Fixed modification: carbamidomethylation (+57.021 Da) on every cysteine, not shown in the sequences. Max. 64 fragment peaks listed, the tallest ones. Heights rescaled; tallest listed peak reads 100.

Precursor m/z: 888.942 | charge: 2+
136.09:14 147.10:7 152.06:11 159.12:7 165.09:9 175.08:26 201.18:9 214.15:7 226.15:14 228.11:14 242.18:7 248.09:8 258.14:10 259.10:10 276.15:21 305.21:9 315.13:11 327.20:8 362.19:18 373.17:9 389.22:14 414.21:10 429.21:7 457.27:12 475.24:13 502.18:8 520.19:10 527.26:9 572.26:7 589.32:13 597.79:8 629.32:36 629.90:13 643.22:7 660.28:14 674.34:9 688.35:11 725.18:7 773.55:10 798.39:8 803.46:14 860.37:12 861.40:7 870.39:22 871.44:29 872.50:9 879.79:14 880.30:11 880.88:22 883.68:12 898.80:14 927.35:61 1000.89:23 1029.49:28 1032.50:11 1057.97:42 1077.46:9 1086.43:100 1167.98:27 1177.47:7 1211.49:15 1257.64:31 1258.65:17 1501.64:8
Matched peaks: 1086.43 b9-17, 629.32 y11^2, 1257.64 y11, 175.08 y1, 276.15 b2, 1258.65 y11 iso1, 879.79 parent-18^2, 803.46 y7, 589.32 a5, 1032.50 y9, 259.10 b2-17, 520.19 b4, 258.14 b2-18, 674.34 y6, 527.26 y5-18, 1501.64 y13, 502.18 b4-18, 248.09 a2, 429.21 y4-17
Best match: FQEDPQTKEEVASLR, highly likely, 90%
Mods: none; Calculated monoisotopic mass: 1775.8690 Da; Intensity explained: 36%; Protein: Periplakin (PPL, O60437); Residues: 1298-1312; Taxon: Homo sapiens; Neutral mass: 1775.869 Da; Termini: one end was not made by the enzyme

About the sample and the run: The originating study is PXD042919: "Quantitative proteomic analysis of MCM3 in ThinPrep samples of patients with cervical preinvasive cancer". Organism(s): Homo sapiens. Sample details: material: cervical cytology cells (ThinPrep liquid-based sample); method: Orbitrap Fusion Lumos, DDA. For digestion, trypsin was used. Fragment m/z values are accurate only to about 0.5.